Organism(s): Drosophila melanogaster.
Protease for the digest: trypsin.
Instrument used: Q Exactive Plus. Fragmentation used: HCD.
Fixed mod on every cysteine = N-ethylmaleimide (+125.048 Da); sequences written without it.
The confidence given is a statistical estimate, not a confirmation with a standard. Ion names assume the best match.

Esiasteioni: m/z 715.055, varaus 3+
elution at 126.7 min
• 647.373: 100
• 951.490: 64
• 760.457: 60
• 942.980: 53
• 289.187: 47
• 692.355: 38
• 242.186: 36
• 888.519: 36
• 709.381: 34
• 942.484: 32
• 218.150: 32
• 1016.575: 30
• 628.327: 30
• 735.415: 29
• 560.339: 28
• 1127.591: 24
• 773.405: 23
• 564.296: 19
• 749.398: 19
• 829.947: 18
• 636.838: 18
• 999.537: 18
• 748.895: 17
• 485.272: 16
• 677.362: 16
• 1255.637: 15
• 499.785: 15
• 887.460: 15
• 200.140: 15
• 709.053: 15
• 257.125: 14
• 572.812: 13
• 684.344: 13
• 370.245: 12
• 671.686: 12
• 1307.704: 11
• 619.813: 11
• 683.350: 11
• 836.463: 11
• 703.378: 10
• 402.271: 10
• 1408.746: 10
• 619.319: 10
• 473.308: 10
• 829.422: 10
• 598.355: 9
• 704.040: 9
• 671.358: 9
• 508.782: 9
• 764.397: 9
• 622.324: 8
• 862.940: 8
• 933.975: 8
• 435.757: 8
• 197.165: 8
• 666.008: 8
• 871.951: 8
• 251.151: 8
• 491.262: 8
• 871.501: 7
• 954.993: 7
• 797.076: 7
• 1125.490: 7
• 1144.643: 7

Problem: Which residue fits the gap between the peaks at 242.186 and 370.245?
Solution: Delta = 128.059; match: glutamine (Q) (residue mass 128.059).

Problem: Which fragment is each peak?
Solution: 647.373 y7, 951.490 y17 2+, 760.457 y8, 942.980 y17-NH3 2+, 289.187 y3, 692.355 b11 2+, 242.186 b2, 888.519 y9, 709.381 prec-NH3 3+, 942.484 y17-H2O 2+, 218.150 y2, 1016.575 y10, 628.327 b10 2+, 735.415 b6, 560.339 y6, 1127.591 b9, 773.405 y14 2+, 564.296 b9 2+, 749.398 b12 2+ iso1, 829.947 y15 2+, 748.895 b12 2+, 485.272 b4, 677.362 y18 3+, 1255.637 b10, 499.785 y10-H2O 2+, 887.460 y16 2+, 200.140 y2-H2O, 709.053 prec-H2O 3+, 257.125 int. QQ, 370.245 b3, 1307.704 y12, 619.813 b10-NH3 2+, 683.350 b11-H2O 2+, 836.463 b7, 402.271 y4, 1408.746 y13, 619.319 b10-H2O 2+, 473.308 y5, 598.355 b5, 764.397 y14-H2O 2+, 862.940 b15-NH3 2+, 435.757 y9-H2O 2+, 251.151 int. LH, 491.262 b8-H2O 2+, 954.993 b17-NH3 2+, 1144.643 y11

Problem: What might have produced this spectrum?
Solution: LKQDLHTYQQQLSSAIAAK (very strong, 99%)